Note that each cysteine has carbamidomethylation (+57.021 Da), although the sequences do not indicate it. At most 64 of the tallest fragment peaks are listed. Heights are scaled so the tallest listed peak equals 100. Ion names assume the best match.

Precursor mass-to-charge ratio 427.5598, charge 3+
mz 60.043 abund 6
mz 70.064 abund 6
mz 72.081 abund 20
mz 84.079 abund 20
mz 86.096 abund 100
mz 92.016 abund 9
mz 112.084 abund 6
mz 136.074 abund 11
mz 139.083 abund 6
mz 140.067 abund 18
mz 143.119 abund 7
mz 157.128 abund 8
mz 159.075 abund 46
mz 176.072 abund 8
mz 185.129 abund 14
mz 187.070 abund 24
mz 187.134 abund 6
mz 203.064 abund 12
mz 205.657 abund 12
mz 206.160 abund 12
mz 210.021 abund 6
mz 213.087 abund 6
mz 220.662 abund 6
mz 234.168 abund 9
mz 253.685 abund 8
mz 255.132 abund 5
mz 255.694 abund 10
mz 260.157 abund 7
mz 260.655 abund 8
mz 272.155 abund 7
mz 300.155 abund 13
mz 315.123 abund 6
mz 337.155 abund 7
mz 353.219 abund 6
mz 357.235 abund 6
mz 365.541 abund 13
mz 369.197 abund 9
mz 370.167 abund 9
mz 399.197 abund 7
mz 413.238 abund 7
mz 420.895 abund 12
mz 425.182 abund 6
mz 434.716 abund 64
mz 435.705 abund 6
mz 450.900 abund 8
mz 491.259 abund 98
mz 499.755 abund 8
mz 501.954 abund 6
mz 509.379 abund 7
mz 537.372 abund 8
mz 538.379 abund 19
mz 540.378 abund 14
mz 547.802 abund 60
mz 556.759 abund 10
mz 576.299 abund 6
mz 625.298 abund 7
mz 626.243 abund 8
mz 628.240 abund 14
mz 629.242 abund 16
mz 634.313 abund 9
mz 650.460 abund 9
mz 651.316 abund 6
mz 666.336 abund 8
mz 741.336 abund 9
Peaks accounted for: y4^2 (260.157), y6^2 +YD (399.197), y7^2 +A (434.716), y8^2 +L (491.259), y9^2 +L (547.802), b2 +DA (187.070), b3 +L (300.155), b4 +L (413.238), a2 (159.075), internal-AL (185.129), Imm-S (60.043), Imm-L/I (86.096), Imm-Y (136.074)
Likeliest peptide: DALLAYDSTRR
Conf.: almost certain, 99%
Modifications: none | Calculated monoisotopic mass: 1279.6521 Da | Precursor mass error: +4.3 ppm | Bond coverage: 5 of 10 | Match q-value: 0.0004 | From protein: Annexin (L484_022108, W9QYY2) | Location: 88-98 | Stretches of unproven order: D1-A2, Y6-D7, S8-R11

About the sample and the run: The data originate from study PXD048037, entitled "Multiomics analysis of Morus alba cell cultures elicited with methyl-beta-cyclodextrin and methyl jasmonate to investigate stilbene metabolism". Derived from Morus alba. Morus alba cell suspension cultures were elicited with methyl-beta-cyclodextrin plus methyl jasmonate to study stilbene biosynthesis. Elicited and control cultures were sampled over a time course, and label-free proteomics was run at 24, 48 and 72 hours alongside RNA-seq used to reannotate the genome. The proteins were cleaved with trypsin. Recorded with CID fragmentation (instrument: 6550 iFunnel Q-TOF LC/MS).